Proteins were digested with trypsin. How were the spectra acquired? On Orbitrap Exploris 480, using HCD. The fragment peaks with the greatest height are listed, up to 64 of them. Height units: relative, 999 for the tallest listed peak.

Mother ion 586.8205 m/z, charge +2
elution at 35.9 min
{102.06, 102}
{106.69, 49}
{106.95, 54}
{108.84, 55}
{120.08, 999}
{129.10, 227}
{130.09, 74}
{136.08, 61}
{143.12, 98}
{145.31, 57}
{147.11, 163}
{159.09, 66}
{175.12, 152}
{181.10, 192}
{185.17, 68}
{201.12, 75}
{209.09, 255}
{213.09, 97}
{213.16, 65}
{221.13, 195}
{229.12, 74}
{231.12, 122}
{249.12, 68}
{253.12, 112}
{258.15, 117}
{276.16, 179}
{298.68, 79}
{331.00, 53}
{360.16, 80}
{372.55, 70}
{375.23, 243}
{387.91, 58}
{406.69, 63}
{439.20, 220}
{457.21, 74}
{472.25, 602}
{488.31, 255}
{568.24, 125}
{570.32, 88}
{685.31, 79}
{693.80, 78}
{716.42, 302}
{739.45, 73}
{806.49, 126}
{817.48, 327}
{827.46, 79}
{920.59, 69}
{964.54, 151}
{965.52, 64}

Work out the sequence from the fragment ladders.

A neutral mass of 1171.626 Da follows from the precursor at m/z 586.8205 with charge 2+.

With water plus a proton (19.018) as the starting point, the y ladder from the C-terminus reads:
y1 147.11: +128.09 = K
y2 276.16: +129.05 = E
y3 375.23: +99.07 = V
y4 488.31: +113.08 = L/I
y6 716.42: +228.11 = possibly D + L/I, or E + V, or M + P
y7 817.48: +101.06 = T
y8 964.54: +147.06 = F
Remaining mass between the last y ion and MH+: 208.09 = possibly A + H

b ladder, read from the N-terminal end, beginning with a proton (1.007):
b2 209.09: +208.08 = possibly A + H
b4 457.21: +248.12 = possibly F + T
b6 685.31: +228.10 = possibly D + L/I, or E + V, or M + P, or N + N

That gives {208.08}FT{228.10}LVEK; these steps do not settle the rest. L is written for L/I.

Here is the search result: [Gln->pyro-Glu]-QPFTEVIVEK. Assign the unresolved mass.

208.08 = [Gln->pyro-Glu]-QP (calculated 208.085)
228.10 = EV (calculated 228.111)
Peptide mass: 1171.612 Da (calculated).

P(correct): 90%
Fragment ions: 102.06 imm E | 120.08 imm F | 129.10 y1-H2O | 130.09 y1-NH3 | 147.11 y1 | 181.10 a2 | 201.12 internal-EV-CO | 209.09 b2 | 213.16 internal-VI | 221.13 internal-FT-CO | 229.12 internal-EV | 231.12 internal-FT-H2O | 249.12 internal-FT | 258.15 y2-H2O | 276.16 y2 | 375.23 y3 | 439.20 b4-H2O | 457.21 b4 | 488.31 y4 | 568.24 b5-H2O | 685.31 b6 | 716.42 y6 | 817.48 y7 | 964.54 y8